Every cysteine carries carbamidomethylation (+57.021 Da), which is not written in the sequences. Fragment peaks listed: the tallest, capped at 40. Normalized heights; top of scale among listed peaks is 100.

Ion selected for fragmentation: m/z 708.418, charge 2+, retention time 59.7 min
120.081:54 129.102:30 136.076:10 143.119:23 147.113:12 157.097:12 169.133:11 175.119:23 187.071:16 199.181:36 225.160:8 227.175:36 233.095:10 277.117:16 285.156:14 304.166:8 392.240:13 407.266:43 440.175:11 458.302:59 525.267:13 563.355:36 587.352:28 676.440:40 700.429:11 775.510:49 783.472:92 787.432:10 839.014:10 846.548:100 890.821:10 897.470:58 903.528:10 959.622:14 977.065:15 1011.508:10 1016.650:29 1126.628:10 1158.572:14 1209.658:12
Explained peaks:
y1 +K: 147.113
y3 +FL: 407.266
y5 +GV: 563.355
y6 +I: 676.440
y7 +V: 775.510
y8 +A: 846.548
y9 +L: 959.622
y10 +G: 1016.650
b2 +VG: 157.097
b5-NH3: 440.175
a2: 129.102
GE internal: 187.071
NGL internal: 285.156
GVF internal: 304.166
immonium F: 120.081
Peptide: VGENGLAVIGVFLK [99%]
Molecular formula: C66H110N16O18
Calculated monoisotopic mass: 1414.8184 Da
Intensity explained: 46%
Cleavages seen: 9 of 13
Stretches of unproven order: V1-G2, E3-N4, G10-V11, F12-L13

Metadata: Sample source (organism): Homo sapiens. Fragmentation: HCD.